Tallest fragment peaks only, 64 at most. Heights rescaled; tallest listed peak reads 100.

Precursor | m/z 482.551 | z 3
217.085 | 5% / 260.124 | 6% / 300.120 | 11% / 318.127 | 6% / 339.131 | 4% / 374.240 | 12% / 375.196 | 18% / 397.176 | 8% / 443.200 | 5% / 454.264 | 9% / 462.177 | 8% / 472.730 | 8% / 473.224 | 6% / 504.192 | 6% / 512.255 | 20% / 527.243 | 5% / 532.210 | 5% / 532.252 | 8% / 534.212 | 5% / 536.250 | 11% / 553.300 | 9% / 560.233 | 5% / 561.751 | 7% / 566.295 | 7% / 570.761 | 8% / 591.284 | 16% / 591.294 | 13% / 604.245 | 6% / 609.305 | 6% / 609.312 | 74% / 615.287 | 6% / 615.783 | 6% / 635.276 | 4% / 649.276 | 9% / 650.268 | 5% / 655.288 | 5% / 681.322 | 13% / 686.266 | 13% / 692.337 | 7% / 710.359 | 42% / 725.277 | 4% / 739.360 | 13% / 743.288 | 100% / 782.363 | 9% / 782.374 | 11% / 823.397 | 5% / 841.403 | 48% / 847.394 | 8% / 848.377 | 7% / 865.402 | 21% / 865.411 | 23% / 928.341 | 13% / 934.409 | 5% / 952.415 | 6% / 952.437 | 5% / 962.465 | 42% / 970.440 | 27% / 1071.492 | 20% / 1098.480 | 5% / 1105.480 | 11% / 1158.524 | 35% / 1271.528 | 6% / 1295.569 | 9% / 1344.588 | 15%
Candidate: TN(+0.98)ASTEMTPHGGNK, 0.98
Elemental formula: C57H92N18O24S
Bonds covered: 11 of 13
Order not shown by the fragments: G11-N13
Explained peaks: 217.085 [b2] | 260.124 [a3] | 375.196 [y4] | 512.255 [y5] | 527.243 [y10-H2O^2+] | 536.250 [y10^2+] | 570.761 [y11-H2O^2+] | 609.312 [y6] | 615.287 [y12^2+] | 615.783 [y12^2+ 13C] | 650.268 [b13^2+] | 710.359 [y7] | 823.397 [y8-H2O] | 841.403 [y8] | 952.437 [y9-H2O] | 970.440 [y9] | 1071.492 [y10] | 1158.524 [y11] | 1344.588 [y13]

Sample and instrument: Protein digestion was performed with trypsin. The spectra were recorded on timsTOF HT.